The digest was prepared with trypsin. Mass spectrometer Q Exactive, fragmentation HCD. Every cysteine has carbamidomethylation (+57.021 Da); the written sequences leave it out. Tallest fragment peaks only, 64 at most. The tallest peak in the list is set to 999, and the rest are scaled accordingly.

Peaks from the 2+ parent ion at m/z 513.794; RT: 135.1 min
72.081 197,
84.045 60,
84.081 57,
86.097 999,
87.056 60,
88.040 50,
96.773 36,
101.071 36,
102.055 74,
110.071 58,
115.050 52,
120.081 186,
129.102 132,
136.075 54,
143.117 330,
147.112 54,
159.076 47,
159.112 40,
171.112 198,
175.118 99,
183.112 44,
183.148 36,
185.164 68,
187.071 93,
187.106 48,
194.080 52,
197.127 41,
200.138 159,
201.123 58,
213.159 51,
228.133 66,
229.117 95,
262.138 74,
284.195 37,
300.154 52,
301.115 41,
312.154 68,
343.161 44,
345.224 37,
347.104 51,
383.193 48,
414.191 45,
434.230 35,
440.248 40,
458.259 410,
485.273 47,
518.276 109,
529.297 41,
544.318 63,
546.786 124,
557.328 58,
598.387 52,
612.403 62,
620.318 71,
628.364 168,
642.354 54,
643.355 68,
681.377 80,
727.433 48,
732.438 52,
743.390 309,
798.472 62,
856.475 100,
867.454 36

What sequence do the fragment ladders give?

For the precursor at m/z 513.794 in charge state 2+, the neutral mass is 1025.573 Da.

For the y series, read from the C-terminus and start from water plus a proton (19.018):
y1 147.112: +128.094 = K
y2 262.138: +115.026 = D
y4 458.259: +196.121 = perhaps P + V (order unknown)
y5 557.328: +99.069 = V
y6 628.364: +71.036 = A
y7 743.390: +115.026 = D
y8 856.475: +113.085 = L/I
Gap from the last y ion to MH+: 170.11 = perhaps A + V, or G + L/I (order unknown)

b series, read from the N-terminus, starting from a proton (1.007):
b2 171.112: +170.105 = perhaps A + V, or G + L/I (order unknown)
b3 284.195: +113.083 = L/I

These steps get as far as <gap 170.105>LDAV<gap 196.121>DK, leaving the gaps open. L = Leu or Ile.

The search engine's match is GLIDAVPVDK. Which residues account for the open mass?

The gap of 170.105 is GL, calculated 170.106.
The gap of 196.121 is PV, calculated 196.121.
Whole peptide: calculated 1025.576 Da, measured 1025.573.

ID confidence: 99%
Peak labels: [(72.081, "imm(V)"), (84.081, "imm(K-NH3)"), (86.097, "imm(L/I)"), (88.040, "imm(D)"), (129.102, "y1-H2O"), (143.117, "a2"), (147.112, "y1"), (159.076, "int. DA-CO"), (171.112, "b2"), (187.071, "int. DA"), (197.127, "int. VP"), (201.123, "int. ID-CO"), (229.117, "int. ID"), (262.138, "y2"), (284.195, "b3"), (300.154, "int. IDA"), (312.154, "int. PVD"), (383.193, "int. DAVP"), (440.248, "y4-H2O"), (458.259, "y4"), (557.328, "y5"), (628.364, "y6"), (743.390, "y7"), (856.475, "y8")]